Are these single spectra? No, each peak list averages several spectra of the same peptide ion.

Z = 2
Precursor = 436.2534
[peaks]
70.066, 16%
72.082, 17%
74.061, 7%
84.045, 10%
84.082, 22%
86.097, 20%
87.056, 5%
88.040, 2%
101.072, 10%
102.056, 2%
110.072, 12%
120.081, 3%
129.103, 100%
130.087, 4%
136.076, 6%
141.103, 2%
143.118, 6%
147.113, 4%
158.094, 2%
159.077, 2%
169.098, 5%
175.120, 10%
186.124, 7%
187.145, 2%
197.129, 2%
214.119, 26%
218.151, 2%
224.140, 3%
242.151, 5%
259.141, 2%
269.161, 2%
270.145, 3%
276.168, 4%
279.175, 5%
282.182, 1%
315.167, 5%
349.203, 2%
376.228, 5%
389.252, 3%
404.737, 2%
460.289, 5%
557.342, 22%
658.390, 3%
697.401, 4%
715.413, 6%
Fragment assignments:
ion	m/z
y1	175.120
y2	276.168
y3	389.252
y4	460.289
y5	557.342
y5^2	279.175
y6	658.390
y7	715.413
b2	214.119
b3	315.167
y1-17	158.094
y2-17	259.141
y7-18^2	349.203
a1	129.103
a2	186.124
internal PA-28	141.103
internal GT	159.077
internal PA	169.098
internal TPA	270.145
internal PAI	282.182
imm. P	70.066
imm. V	72.082
imm. T	74.061
imm. L/I	86.097
Peptide call: (cam)-VGTPAITR
Reliability: secure, 99%
Modifications: carbamidomethylation on the N-terminus | Calculated monoisotopic mass: 870.4923 Da | Source protein: Serine hydroxymethyltransferase (glyA, P0A825) | Protein's organism: Escherichia coli

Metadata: The sample analysed here came from Escherichia coli. The technique used to fragment the peptides was HCD.